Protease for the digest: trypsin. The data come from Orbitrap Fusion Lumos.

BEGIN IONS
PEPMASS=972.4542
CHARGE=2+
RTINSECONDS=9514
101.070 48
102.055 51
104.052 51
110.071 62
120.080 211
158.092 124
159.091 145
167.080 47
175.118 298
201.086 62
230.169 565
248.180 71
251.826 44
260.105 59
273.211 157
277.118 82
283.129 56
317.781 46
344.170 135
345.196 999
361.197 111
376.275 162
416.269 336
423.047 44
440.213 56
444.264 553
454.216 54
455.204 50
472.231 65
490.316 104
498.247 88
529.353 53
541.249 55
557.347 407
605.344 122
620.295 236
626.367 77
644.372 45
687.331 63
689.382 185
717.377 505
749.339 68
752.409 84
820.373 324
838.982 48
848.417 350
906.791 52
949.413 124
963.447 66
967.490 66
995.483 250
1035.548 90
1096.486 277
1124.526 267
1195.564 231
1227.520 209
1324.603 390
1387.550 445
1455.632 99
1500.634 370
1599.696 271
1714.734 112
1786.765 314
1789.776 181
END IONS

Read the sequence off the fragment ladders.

Precursor: m/z 972.4542; charge: 2+; neutral mass: 1942.894 Da.

y ions read from the C-terminal end; the starting point is water plus a proton (19.018):
y1 175.118: +156.100 = R
y2 361.197: +186.079 = W
y4 620.295: +259.098 = a gap consistent with C(+57.02) + V, or M + Q
y5 749.339: +129.044 = E
y6 820.373: +71.034 = A
y7 949.413: +129.040 = E
y8 1096.486: +147.073 = F
y9 1227.520: +131.034 = M
y10 1387.550: +160.030 = C(+57.02)
y11 1500.634: +113.084 = L/I
y12 1599.696: +99.062 = V
Mass difference, last y ion to MH+: 344.21 = D with the terminal +229.16

The b ions, taken from the N-terminus, build up from a proton (1.007):
b1 345.196: +344.189 = D with the terminal +229.16
b2 444.264: +99.068 = V
b3 557.347: +113.083 = L/I
b4 717.377: +160.030 = C(+57.02)
b5 848.417: +131.040 = M
b6 995.483: +147.066 = F
b7 1124.526: +129.043 = E
b8 1195.564: +71.038 = A
b9 1324.603: +129.039 = E
b10 1455.632: +131.029 = M
Step from the final b ion to the whole peptide (MH+ - H2O): 470.26 = a stretch that the mass alone does not identify

From b 1455.632, y 361.197 and the neutral mass: 128.08 = Q

The spectrum is assigned to (+229.16)-DVLC(+57.02)MFEAEMQWR, calculated mass 1942.894 Da. Note that the steps do not separate L from I.

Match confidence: high
Fragment matches:
* 101.070 = imm(Q)
* 102.055 = imm(E)
* 104.052 = imm(M)
* 120.080 = imm(F)
* 158.092 = y1-NH3
* 159.091 = imm(W)
* 175.118 = y1
* 201.086 = EA internal
* 230.169 = tag ion
* 260.105 = MQ internal
* 277.118 = FE internal
* 344.170 = y2-NH3
* 345.196 = b1
* 361.197 = y2
* 416.269 = a2
* 444.264 = b2
* 472.231 = y3-NH3
* 529.353 = a3
* 557.347 = b3
* 620.295 = y4
* 689.382 = a4
* 717.377 = b4
* 749.339 = y5
* 820.373 = y6
* 848.417 = b5
* 949.413 = y7
* 963.447 = precursor-H2O^2+
* 967.490 = a6
* 995.483 = b6
* 1096.486 = y8
* 1124.526 = b7
* 1195.564 = b8
* 1227.520 = y9
* 1324.603 = b9
* 1387.550 = y10
* 1455.632 = b10
* 1500.634 = y11
* 1599.696 = y12